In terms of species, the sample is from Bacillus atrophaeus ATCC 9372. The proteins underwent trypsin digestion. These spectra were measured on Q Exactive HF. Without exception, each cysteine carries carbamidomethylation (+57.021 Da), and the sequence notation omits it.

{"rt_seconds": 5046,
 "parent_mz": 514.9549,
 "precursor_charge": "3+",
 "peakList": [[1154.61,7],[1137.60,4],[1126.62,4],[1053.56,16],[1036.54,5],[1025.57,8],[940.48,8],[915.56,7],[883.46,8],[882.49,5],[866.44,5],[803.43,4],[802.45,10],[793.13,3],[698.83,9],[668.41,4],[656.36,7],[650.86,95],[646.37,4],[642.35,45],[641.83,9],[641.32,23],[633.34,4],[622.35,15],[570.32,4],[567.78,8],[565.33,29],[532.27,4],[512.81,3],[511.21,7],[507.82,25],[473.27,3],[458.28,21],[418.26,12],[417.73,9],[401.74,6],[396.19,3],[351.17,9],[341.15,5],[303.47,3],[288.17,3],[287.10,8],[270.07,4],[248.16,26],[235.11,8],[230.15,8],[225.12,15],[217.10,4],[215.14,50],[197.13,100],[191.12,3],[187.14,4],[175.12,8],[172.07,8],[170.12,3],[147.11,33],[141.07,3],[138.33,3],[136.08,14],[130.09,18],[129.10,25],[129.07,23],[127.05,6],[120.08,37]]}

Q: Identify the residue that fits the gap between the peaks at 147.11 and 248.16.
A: The residue matching the gap of 101.05 is threonine (T), residue mass 101.05.

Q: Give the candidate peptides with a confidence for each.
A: EIGNDVLRVEGLTK, secure, 99%

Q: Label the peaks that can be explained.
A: 129.10 is y1-H2O | 130.09 is y1-NH3 | 147.11 is y1 | 172.07 is internal GN | 215.14 is a2 | 225.12 is b2-H2O | 230.15 is y2-H2O | 248.16 is y2 | 287.10 is internal GND | 396.19 is b4-H2O | 401.74 is y7 2+ | 418.26 is y4 | 458.28 is y8 2+ | 507.82 is y9 2+ | 511.21 is b5-H2O | 565.33 is y10 2+ | 622.35 is y11 2+ | 642.35 is y12-NH3 2+ | 646.37 is y6 | 650.86 is y12 2+ | 915.56 is y8